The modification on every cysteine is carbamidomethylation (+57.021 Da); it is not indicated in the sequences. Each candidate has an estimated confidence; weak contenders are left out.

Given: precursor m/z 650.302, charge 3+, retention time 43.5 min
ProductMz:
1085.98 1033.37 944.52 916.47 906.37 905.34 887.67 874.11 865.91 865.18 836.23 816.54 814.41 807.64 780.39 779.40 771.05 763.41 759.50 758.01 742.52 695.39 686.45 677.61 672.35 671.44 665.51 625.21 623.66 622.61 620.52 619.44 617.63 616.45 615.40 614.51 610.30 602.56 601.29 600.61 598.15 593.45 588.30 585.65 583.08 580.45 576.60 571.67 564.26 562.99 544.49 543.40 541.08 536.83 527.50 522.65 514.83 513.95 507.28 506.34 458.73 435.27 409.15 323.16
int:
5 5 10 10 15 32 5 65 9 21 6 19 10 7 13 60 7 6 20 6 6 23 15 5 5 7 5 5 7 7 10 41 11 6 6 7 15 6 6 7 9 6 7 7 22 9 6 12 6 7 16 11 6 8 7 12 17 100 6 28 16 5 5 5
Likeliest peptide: AMDNKETDQHCLALFR - firm
Calculated monoisotopic mass: 1947.8931 Da
Explained intensity: 51%
Backbone bonds with an ion: 12 of 15
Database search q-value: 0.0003
Precursor neutral mass: 1947.884 Da
Stretches of unproven order: A1-M2, E6-T7, F15-R16
Annotation: 874.11 is y14(2+); 779.40 is y6; 619.44 is y5; 905.34 is b8; 506.34 is y4; 695.39 is y11(2+); 583.08 is y14(3+); 759.50 is y12(2+); 816.54 is y13(2+); 458.73 is y7(2+); 906.37 is b8+i; 686.45 is y11-H2O(2+); 780.39 is y6+i; 522.65 is y8(2+); 916.47 is y7; 814.41 is b14(2+); 620.52 is y5+i; 580.45 is y9(2+); 507.28 is y4+i; 758.01 is b13(2+); 435.27 is y3; 1033.37 is b9

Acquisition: The study covers Mus musculus and Rattus norvegicus. Recorded for this sample: method: Orbitrap Elite, nanoLC-MS/MS, CID top-10, positive; genotype: wild type; treatment: affinity purification with anti-GluA1-4 antibody mix. Cleavage enzyme: trypsin. Frag. method: CID. Expect fragment mass errors of up to 0.5 m/z.